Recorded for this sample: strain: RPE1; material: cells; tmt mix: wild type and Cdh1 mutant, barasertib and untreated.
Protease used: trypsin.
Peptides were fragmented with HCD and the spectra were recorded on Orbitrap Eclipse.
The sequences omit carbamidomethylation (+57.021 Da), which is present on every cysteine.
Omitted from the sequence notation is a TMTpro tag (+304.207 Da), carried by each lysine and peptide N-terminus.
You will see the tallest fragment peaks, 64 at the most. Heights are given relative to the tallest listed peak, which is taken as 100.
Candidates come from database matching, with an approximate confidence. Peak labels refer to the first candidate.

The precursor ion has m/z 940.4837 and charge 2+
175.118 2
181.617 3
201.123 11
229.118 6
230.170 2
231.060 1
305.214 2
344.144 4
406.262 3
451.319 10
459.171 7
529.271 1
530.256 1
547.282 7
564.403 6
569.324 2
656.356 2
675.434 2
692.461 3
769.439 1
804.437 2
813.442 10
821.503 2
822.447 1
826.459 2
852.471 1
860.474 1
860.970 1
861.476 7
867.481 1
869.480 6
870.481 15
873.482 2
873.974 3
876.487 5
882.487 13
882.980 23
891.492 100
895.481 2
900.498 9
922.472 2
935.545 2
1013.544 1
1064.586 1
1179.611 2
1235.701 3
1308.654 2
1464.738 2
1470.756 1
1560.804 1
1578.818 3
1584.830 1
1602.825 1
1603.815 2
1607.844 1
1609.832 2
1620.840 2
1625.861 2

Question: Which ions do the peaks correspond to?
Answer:
  175.118 y1 +R
  547.282 y5
  406.262 b1 +T
  569.324 b2 +Y
  656.356 b3 +S
  769.439 b4 +L
  826.459 b5 +G
  529.271 y5-H2O
  530.256 y5-NH3
  870.481 y8-NH3
  1013.544 y10-H3PO4
  895.481 b6-H3PO4
  1235.701 b9-H3PO4
  804.437 b13-H3PO4^2
  891.492 p-H3PO4^2
  201.123 internal SL
  305.214 intact tag

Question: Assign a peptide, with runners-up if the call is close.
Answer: TYSLGS[+79.9663]ALRPSTSR
P(correct): 99%

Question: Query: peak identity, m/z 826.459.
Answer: m/z: 826.459 | Ion: b5 | Description: the first 5 residues (TYSLG), charge 1+

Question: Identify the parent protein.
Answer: Vimentin (VIM, P08670), residues 37 to 50.